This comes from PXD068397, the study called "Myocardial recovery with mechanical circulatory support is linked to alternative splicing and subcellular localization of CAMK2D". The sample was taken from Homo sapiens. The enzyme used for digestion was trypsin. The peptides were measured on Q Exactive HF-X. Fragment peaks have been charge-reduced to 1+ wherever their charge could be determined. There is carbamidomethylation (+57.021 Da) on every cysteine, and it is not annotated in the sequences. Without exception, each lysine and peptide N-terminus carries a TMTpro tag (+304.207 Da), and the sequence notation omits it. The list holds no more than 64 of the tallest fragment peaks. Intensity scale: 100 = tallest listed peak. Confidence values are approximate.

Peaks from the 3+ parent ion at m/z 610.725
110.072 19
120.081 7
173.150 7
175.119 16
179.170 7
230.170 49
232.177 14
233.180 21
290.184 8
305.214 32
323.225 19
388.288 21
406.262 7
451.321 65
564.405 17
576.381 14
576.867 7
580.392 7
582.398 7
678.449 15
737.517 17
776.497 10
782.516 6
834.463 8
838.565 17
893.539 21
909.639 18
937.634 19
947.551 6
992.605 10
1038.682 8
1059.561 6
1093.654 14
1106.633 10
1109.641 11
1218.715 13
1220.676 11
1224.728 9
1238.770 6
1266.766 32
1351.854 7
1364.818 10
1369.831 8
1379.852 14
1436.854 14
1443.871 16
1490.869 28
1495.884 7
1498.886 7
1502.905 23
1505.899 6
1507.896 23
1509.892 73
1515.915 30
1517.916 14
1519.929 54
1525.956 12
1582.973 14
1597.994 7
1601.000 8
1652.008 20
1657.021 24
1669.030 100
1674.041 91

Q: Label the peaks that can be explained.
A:
305.214: cleaved tag
451.321: y1
564.405: y2
576.867: b5^2
678.449: y3
737.517: b1
838.565: b2
893.539: y5
909.639: a3
937.634: b3
992.605: y6
1038.682: b4
1093.654: y7
1238.770: a6
1266.766: b6
1351.854: a7
1379.852: b7

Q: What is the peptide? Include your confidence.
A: KTVTNNLK
Confidence: 99%